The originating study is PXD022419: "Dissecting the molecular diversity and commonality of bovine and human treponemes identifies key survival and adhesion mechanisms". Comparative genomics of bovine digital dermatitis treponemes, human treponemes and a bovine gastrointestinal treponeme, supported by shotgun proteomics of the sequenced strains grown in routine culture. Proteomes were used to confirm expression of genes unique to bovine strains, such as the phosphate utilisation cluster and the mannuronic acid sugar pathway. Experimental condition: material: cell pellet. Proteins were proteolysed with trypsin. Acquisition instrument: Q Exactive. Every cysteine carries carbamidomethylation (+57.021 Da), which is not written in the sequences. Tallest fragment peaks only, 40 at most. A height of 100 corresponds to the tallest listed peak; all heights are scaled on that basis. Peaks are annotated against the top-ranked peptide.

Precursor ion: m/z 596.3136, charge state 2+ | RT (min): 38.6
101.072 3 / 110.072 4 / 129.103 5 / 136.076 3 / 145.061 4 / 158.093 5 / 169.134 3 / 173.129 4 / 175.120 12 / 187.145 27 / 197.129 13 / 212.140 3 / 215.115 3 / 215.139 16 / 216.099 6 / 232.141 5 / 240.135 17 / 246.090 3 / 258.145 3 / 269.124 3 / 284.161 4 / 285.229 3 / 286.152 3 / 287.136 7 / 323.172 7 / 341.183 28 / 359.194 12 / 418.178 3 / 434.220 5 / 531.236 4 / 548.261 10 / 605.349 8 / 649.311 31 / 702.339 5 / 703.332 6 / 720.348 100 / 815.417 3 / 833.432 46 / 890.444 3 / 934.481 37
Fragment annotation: 145.061: b2, 158.093: y1-NH3, 175.120: y1, 187.145: int. IT-CO, 197.129: int. IT-H2O, 215.115: y2-NH3, 215.139: int. IT, 216.099: int. TN, 232.141: y2, 240.135: b3-H2O, 246.090: int. NM, 258.145: b3, 269.124: int. ATN-H2O, 286.152: y3-NH3, 287.136: int. ATN, 341.183: b4-H2O, 359.194: b4, 418.178: int. ATNM, 434.220: y4, 531.236: y5-NH3, 548.261: y5, 649.311: y6, 702.339: y7-H2O, 720.348: y7, 815.417: y8-H2O, 833.432: y8, 934.481: y9
ID: GSITIATNMAGR (0.99)
Chemical formula: C48H86N16O17S
Mass error: +4.1 ppm
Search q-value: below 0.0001
Protein: Protein translocase subunit SecA (secA, A0AAE6M922)
Measured neutral mass: 1190.613 Da